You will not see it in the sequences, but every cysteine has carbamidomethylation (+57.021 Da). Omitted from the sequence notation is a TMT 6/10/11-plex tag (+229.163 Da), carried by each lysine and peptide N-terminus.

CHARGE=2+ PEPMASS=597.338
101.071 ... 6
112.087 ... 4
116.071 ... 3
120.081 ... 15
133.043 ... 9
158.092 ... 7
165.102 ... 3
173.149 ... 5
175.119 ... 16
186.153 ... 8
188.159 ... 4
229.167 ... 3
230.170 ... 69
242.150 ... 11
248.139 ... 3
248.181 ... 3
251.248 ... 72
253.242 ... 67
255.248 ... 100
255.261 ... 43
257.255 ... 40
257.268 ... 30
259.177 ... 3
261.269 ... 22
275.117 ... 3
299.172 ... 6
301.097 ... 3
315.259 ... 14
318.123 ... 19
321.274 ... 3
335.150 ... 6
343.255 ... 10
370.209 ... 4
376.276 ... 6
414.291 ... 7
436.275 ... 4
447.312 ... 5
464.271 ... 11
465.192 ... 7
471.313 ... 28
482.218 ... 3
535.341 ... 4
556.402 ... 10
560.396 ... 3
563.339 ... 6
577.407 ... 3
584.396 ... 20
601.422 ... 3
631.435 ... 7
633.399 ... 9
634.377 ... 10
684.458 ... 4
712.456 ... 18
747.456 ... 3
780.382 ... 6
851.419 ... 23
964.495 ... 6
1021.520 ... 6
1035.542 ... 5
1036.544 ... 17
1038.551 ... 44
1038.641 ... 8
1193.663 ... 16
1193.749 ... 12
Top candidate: IAGLQFCR
Estimated probability: 0.99
Molecular formula: C50[13C]4H89N14[15N]O13S
Monoisotopic mass: 1192.6590 Da
Cleavages seen: 7 of 7
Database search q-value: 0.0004
Residues whose order the peaks leave open: none
Annotated peaks: 230.170: intact tag, 471.313: b3, 851.419: y7, 584.396: b4, 318.123: y2-NH3, 712.456: b5, 175.119: y1, 1193.663: precursor, 120.081: immonium F, 315.259: a1, 242.150: AGL internal, 343.255: b1, 556.402: a4, 133.043: immonium C(cam), 414.291: b2, 158.092: y1-NH3, 465.192: y3-NH3, 299.172: GLQ internal, 101.071: immonium Q, 780.382: y6, 335.150: y2, 684.458: a5, 370.209: AGLQ internal, 112.087: immonium R-NH3, 482.218: y3
Likely interfering peptide: SFVALAK (2+), giving 376.276: y1, 447.312: y2, 464.271: b2, 560.396: y3, 563.339: b3, 631.435: y4, 634.377: b4, 747.456: b5

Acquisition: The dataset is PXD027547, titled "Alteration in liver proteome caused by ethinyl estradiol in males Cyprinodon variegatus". The sample analysed here came from Cyprinodon variegatus. Conditions of this sample: run type: fraction series; material: liver; sex: male; TMT mix: 5 ethinyl estradiol 100 ng/L pools and 5 solvent control (DMSO) pools; time: 7 days exposure. The sample was digested using trypsin. MS used: LTQ Orbitrap Elite.